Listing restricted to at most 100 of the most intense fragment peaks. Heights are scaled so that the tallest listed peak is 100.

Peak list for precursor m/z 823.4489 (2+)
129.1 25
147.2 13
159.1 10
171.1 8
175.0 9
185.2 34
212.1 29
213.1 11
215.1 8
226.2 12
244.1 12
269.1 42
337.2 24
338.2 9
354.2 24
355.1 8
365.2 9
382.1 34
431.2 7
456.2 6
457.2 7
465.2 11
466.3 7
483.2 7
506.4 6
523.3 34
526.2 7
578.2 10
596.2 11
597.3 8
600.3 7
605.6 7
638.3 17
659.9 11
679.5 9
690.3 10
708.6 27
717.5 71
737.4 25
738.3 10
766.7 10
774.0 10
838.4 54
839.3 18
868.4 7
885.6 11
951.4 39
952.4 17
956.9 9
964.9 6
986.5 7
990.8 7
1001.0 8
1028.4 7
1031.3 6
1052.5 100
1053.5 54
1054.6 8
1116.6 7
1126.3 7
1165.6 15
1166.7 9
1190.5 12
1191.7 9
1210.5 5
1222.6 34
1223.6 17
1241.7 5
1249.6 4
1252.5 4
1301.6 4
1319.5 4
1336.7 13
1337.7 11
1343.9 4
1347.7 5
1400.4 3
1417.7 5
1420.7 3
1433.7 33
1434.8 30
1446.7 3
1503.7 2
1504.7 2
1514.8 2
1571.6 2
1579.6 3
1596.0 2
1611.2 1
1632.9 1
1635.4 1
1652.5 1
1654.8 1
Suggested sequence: IVPNGITLTVDYQGR [near certain, 99%]
Molecular formula: C73H120N20O23
Cleavages seen: 11 of 14
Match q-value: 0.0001
Measured neutral mass: 1644.883 Da
Residues the ladder does not order: I1-V2, Y12-G14
Ion assignments:
m/z 175.0: y1+
m/z 185.2: a2+
m/z 213.1: b2+
m/z 215.1: y2-NH3+
m/z 506.4: y4-NH3+
m/z 523.3: y4+
m/z 638.3: y5+
m/z 659.9: y12-H2O++
m/z 708.6: y13-H2O++
m/z 717.5: y13++
m/z 737.4: y6+
m/z 738.3: y6+ M+1
m/z 838.4: y7+
m/z 839.3: y7+ M+1
m/z 951.4: y8+
m/z 952.4: y8+ M+1
m/z 1052.5: y9+
m/z 1053.5: y9+ M+1
m/z 1165.6: y10+
m/z 1166.7: y10+ M+1
m/z 1222.6: y11+
m/z 1223.6: y11+ M+1
m/z 1336.7: y12+
m/z 1337.7: y12+ M+1
m/z 1433.7: y13+
m/z 1434.8: y13+ M+1
m/z 1514.8: y14-H2O+

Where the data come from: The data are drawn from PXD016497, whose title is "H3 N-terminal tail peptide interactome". The sample was obtained from Xenopus laevis. The digest was prepared with trypsin. The instrument was Orbitrap Fusion, and the fragmentation method was HCD. Expect fragment mass errors of up to 0.5 m/z.